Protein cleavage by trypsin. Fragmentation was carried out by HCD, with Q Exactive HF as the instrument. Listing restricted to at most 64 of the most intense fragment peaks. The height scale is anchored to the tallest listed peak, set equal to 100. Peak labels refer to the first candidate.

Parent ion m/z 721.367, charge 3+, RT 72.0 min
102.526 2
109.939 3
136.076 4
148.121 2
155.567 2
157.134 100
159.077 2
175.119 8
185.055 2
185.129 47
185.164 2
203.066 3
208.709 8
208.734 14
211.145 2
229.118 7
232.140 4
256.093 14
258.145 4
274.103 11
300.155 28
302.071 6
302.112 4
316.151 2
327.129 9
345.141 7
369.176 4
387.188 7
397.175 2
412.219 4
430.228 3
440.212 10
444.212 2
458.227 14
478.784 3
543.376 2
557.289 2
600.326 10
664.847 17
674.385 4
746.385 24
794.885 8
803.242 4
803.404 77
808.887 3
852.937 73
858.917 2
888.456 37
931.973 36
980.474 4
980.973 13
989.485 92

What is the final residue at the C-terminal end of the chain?
The residue is arginine (R).

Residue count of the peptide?
20 amino acid residues.

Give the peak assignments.
- 136.08: imm. Y
- 157.13: a2
- 159.08: internal SA
- 175.12: y1
- 185.06: internal DS-H2O
- 185.13: b2
- 203.07: internal DS
- 229.12: internal LD
- 256.09: internal DSA-H2O
- 258.15: internal SAV
- 274.10: internal DSA
- 300.16: b3
- 316.15: internal LDS
- 369.18: b4-H2O
- 387.19: b4
- 430.23: a5
- 440.21: b5-H2O
- 458.23: b5
- 478.78: y9^2
- 543.38: y4
- 557.29: b6
- 600.33: y11^2
- 664.85: y12^2
- 746.39: y13^2
- 794.89: y14-NH3^2
- 803.40: y14^2
- 852.94: y15^2
- 888.46: y16^2
- 931.97: y17^2
- 980.47: y18-H2O^2
- 980.97: y18-NH3^2
- 989.49: y18^2

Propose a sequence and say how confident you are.
* ALDSAVNYENEGAVGEVIRR: 0.99